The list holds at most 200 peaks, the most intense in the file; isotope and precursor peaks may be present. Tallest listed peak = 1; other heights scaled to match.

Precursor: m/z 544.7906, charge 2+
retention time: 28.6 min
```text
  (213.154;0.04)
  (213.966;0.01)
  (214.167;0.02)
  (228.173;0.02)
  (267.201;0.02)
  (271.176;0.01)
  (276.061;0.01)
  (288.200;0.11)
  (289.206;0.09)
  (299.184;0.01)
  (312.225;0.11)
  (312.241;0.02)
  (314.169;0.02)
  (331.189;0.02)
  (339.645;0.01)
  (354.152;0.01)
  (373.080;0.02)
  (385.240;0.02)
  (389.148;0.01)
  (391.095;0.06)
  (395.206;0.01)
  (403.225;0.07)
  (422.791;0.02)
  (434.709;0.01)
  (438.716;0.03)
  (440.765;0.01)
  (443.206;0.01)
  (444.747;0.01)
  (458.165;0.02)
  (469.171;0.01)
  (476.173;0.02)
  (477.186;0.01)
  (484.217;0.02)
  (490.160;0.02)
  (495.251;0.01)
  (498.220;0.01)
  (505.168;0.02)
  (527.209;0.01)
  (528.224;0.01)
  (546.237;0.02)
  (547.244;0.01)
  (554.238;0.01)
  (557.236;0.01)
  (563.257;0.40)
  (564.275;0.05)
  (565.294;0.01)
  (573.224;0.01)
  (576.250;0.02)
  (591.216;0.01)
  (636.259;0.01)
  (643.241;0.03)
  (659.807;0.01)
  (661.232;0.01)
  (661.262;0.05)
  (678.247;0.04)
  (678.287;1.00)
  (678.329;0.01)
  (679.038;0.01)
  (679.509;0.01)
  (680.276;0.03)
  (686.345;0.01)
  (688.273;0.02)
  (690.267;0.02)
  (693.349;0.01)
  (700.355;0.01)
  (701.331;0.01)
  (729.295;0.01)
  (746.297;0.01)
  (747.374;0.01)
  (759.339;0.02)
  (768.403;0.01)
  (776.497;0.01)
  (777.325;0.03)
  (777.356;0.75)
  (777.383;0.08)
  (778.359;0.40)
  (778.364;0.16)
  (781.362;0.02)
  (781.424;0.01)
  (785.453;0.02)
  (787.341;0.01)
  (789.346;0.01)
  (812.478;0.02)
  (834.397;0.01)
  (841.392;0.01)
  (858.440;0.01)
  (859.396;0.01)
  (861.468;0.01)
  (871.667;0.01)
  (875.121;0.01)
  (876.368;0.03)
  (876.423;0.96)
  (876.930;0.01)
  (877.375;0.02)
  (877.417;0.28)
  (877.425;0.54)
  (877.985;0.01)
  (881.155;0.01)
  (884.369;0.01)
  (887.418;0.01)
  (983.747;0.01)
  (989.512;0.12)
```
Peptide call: VIVVDC[+57.0215]DLR
Certainty: 0.99
PTMs: carbamidomethylation on C6 | Formula: C46H81N13O15S | Calculated mass: 1087.5696 Da | Mass error: -2.7 ppm | Share of listed intensity explained: 67% | Backbone bonds with an ion: 7 of 8 | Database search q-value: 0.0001 | Protein match: non-specific protein-tyrosine kinase (CCNA_00163, A0A0H3C4L4) | Taxon: Caulobacter vibrioides | Stretches of unproven order: L8-R9
Peak labels: 288.200 (y2 +LR), 403.225 (y3 +D), 563.257 (y4 +C[+57.0215]), 678.287 (y5 +D), 339.645 (y5²⁺), 777.356 (y6 +V), 876.423 (y7 +V), 438.716 (y7²⁺), 989.512 (y8 +I), 495.251 (y8²⁺), 312.225 (b3 +VIV), 686.345 (b6 +VDC[+57.0215]), 271.176 (y2-NH3), 661.262 (y5-NH3), 759.339 (y6-H2O), 859.396 (y7-NH3), 276.061 (DC[+57.0215] internal), 314.169 (VVD internal), 389.148 (C[+57.0215]DL internal), 490.160 (VDC[+57.0215]D internal), 778.359 (y6+i), 778.364 (y6+i)

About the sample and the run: The sample was prepared from Caulobacter vibrioides NA1000. Conditions of this sample: strain: NA1000; medium: PYE. Proteolytic enzyme: trypsin. The instrument in this experiment was timsTOF Pro.